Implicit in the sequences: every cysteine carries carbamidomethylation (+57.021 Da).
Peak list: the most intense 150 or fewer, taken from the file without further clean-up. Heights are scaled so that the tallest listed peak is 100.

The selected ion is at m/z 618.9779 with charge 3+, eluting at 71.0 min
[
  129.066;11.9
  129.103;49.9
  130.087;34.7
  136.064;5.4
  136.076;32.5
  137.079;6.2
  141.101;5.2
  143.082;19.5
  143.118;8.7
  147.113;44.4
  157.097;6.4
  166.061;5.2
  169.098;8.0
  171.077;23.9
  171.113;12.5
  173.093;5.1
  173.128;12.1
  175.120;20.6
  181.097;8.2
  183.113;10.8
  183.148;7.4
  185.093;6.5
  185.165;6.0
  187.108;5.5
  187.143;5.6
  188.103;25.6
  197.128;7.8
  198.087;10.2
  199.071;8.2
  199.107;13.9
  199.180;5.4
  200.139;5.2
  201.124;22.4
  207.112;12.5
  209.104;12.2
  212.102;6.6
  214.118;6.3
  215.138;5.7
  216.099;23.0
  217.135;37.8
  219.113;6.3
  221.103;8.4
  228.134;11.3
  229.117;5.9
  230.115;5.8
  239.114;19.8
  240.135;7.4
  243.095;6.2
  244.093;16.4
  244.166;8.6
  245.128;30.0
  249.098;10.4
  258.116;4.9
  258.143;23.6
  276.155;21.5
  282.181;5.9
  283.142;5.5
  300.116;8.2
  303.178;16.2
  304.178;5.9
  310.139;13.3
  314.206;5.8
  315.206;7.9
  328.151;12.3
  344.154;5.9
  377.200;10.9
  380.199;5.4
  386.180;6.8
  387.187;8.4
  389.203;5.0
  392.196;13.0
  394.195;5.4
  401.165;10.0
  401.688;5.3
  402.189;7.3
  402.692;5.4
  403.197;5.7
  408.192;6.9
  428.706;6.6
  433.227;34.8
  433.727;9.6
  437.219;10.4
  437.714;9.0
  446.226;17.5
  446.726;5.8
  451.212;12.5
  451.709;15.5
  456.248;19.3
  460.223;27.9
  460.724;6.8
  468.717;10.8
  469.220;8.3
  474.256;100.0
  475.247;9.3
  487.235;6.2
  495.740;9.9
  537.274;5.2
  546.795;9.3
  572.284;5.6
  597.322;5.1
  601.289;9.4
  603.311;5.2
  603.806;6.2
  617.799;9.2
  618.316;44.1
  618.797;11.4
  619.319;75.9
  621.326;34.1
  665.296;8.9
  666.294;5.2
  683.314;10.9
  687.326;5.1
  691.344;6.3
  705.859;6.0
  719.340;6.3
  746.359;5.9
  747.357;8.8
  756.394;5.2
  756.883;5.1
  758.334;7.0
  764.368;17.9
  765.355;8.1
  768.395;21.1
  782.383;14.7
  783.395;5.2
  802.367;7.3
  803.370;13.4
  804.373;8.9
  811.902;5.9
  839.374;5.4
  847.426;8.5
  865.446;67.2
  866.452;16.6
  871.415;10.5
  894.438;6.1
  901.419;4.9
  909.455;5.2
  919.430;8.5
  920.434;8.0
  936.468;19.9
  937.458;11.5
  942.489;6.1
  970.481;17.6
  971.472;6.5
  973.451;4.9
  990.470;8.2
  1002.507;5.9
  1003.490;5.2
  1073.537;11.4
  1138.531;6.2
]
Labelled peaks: y1-H2O = 129.103; y1-NH3 = 130.087; internal AP-CO = 141.101; y1 = 147.113; internal AP = 169.098; internal PT-CO = 171.113; internal TV-CO = 173.128; internal PT-H2O = 181.097; internal TV-H2O = 183.113; a2 = 188.103; b2-H2O = 198.087; b2-NH3 = 199.071; internal PT = 199.107; internal TV = 201.124; internal HA = 209.104; internal TQ-H2O = 212.102; b2 = 216.099; internal PF-CO = 217.135; internal TH-H2O = 221.103; y4-NH3++ = 229.117; internal TQ = 230.115; internal TH = 239.114; internal PF = 245.128; y2-H2O = 258.143; y2 = 276.155; internal PTE-H2O = 310.139; internal PTE = 328.151; b3 = 344.154; y3 = 377.200; internal PFF = 392.196; y7++ = 433.227; y7++ M+1 = 433.727; b8-H2O++ = 451.212; b8-NH3++ = 451.709; y4-H2O = 456.248; b8++ = 460.223; b8++ M+1 = 460.724; y4 = 474.256; b9-NH3++ = 487.235; b9++ = 495.740; y9++ = 537.274; y5-H2O = 603.311; y5 = 621.326; b6-H2O = 665.296; b6-H2O M+1 = 666.294; b6 = 683.314; b12++ = 691.344; y12++ = 705.859; internal PFFPTE = 719.340; y13++ = 756.394; b7-H2O = 764.368; b7-NH3 = 765.355; y6 = 768.395; b7 = 782.383; y14-NH3++ = 811.902; y7-H2O = 847.426; y7 = 865.446; y7 M+1 = 866.452; b8-H2O = 901.419; b8 = 919.430; b8 M+1 = 920.434; y8 = 936.468; b9-NH3 = 973.451; b9 = 990.470; y9 = 1073.537
Suggested sequence: NTQTHTVHAPFFPTEK, 99%
Elemental formula: C84H123N23O25 | Monoisotopic mass: 1853.9060 Da | Error: +3.1 ppm | Bond coverage: 13 of 15 | Source protein: J domain-containing protein (dnj-29, Q9U1V9) | Stretches of unproven order: N1-T2, H5-T6

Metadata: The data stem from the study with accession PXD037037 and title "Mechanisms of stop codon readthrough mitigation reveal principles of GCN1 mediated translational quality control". Species listed for the study: Caenorhabditis elegans and Homo sapiens. Peptides were produced with trypsin as the protease. Fragmentation by HCD; spectra measured on Q Exactive HF.